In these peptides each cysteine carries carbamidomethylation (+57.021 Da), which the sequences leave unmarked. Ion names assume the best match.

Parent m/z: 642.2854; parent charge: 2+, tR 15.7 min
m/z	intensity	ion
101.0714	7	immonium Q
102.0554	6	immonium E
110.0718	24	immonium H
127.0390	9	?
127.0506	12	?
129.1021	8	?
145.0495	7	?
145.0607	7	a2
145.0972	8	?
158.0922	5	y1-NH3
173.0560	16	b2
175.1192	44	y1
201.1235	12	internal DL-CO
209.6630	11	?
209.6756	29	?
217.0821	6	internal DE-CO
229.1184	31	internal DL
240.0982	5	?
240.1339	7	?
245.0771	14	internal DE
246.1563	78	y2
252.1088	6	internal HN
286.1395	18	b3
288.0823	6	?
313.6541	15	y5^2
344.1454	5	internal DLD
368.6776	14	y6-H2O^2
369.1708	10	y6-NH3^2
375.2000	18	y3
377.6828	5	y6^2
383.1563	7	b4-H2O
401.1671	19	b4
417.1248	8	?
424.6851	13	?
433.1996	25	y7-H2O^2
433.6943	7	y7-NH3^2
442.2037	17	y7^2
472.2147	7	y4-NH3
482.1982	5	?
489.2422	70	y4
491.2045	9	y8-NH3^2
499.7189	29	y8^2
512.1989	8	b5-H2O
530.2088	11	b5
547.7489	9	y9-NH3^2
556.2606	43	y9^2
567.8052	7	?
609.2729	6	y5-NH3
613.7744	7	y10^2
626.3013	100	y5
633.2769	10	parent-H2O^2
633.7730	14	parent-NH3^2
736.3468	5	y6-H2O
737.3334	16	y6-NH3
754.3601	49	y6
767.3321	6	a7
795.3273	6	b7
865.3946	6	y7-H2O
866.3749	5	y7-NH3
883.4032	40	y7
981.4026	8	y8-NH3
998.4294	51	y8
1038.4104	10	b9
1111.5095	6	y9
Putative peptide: GDLDEQHNEAR [confident, 99%]
PTMs: none; Formula: C50H78N18O22; Calculated monoisotopic mass: 1282.5538 Da; Mass error: +1.9 ppm; Explained intensity: 88%; Bonds covered: 10 of 10; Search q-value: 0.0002; Neutral mass: 1282.556 Da; Order not fixed by the main ion series: none

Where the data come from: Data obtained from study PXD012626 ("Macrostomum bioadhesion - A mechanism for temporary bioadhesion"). This sample is of Macrostomum lignano origin. The study identifies the proteins behind temporary adhesion in the flatworm Macrostomum lignano. Adhesive footprints from intact and tail-amputated worms, deglycosylated tail tissue, and lectin PNA pull-downs with blocked-lectin controls were analysed by LC-MS/MS after digestion with different proteases. Sample conditions: strain: DV1; material: tail tissue; extract: deglycosylated. Digested with trypsin. The instrument in this experiment was Q Exactive; ions were fragmented by HCD.